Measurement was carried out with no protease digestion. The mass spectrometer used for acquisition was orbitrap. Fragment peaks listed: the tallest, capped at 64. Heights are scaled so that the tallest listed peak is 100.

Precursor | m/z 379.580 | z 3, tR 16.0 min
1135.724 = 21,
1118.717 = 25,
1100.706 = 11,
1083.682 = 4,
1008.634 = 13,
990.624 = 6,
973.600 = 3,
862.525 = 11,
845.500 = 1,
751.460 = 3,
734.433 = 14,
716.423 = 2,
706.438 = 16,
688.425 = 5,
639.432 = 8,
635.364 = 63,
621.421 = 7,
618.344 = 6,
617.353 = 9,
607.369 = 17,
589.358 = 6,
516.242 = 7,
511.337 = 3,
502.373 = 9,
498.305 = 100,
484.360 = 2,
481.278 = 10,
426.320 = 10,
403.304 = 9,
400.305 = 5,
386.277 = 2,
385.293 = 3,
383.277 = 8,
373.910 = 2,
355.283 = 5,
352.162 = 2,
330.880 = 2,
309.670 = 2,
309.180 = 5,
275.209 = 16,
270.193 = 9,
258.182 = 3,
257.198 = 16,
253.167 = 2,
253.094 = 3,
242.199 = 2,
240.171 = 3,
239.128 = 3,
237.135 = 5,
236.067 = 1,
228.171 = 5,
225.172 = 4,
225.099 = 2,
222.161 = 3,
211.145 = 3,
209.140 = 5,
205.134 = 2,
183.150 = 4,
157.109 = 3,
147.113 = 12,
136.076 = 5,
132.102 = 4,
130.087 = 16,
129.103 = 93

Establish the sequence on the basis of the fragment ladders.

Precursor (3+) at m/z 379.580: neutral mass 1135.718 Da.

y series, read from the C-terminus, starting from water plus a proton (19.018):
y1 147.113: +128.095 = K
y2 275.209: +128.096 = K
y3 403.304: +128.095 = K
y4 502.373: +99.069 = V
y5 639.432: +137.059 = H
What is left from the last y ion to MH+: 497.29 = residues left unassigned

Starting from a proton (1.007), the b series reads from the N-terminus:
b2 270.193: +269.186 = tentatively L/I + R, order unknown
b3 383.277: +113.084 = L/I
b4 498.305: +115.028 = D
b5 635.364: +137.059 = H
b6 734.433: +99.069 = V
b7 862.525: +128.092 = K
b8 990.624: +128.099 = K
From: last b ion; to: whole peptide (MH+ - H2O); difference: 128.09 = K

Result: <gap 269.186>LDHVKKK, incomplete where a mass is shown. L = Leu or Ile.

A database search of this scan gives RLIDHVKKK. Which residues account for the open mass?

RL weighs 269.185, for the gap of 269.186.
Total: 1135.719 Da calculated, 1135.718 Da from the precursor.

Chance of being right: 0.99
Fragment matches: y(1)-H2O (129.103), y(1)-NH3 (130.087), y(1) (147.113), internal HV-CO (209.140), internal DH-CO (225.099), internal VK (228.171), internal HV (237.135), a(2) (242.199), internal DH (253.094), b(2)-NH3 (253.167), y(2)-H2O (257.198), y(2)-NH3 (258.182), b(2) (270.193), y(2) (275.209), b(5)-H2O++ (309.180), b(5)-NH3++ (309.670), internal DHV (352.162), a(3) (355.283), b(3) (383.277), y(3)-H2O (385.293), y(3)-NH3 (386.277), y(3) (403.304), b(4)-NH3 (481.278), y(4)-H2O (484.360), b(4) (498.305), y(4) (502.373), a(5) (607.369), b(5)-H2O (617.353), b(5) (635.364), y(5) (639.432), a(6) (706.438), b(6)-H2O (716.423), b(6) (734.433), b(7)-NH3 (845.500), b(7) (862.525), b(8)-NH3 (973.600), b(8) (990.624)